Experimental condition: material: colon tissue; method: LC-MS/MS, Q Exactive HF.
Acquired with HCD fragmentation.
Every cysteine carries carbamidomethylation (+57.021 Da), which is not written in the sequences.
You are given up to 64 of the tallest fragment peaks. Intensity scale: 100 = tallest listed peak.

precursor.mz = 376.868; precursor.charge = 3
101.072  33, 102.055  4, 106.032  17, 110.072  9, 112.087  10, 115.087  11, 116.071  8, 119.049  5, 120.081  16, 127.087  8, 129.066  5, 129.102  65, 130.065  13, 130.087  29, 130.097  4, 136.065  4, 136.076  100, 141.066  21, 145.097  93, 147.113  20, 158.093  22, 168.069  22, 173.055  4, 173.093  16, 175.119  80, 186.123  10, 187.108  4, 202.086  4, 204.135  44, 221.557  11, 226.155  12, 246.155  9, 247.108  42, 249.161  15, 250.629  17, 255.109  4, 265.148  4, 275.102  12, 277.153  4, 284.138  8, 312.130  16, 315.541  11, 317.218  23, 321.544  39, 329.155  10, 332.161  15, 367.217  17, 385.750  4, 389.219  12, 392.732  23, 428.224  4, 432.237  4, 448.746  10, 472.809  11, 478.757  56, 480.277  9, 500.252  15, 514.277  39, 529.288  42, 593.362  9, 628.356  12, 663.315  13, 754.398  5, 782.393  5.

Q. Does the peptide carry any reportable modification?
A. No modification to report.

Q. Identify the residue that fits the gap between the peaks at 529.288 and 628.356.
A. The difference is 99.068, which corresponds to valine (V), residue mass 99.068.

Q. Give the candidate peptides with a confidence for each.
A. TAGDRVPWAR [99%]

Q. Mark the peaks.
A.
m/z 112.087: immonium R-NH3
m/z 145.097: a2
m/z 158.093: y1-NH3
m/z 173.093: b2
m/z 175.119: y1
m/z 246.155: y2
m/z 265.148: y4++
m/z 329.155: internal-GDR
m/z 392.732: y6++
m/z 428.224: internal-GDRV
m/z 432.237: y3
m/z 478.757: y8++
m/z 514.277: y9++
m/z 529.288: y4
m/z 628.356: y5

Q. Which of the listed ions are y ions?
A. y1, y2, y3, y4, y5, y6, y8 and y9.

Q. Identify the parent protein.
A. Carnitine O-palmitoyltransferase 1, liver isoform (CPT1A, P50416), residues 384 to 393.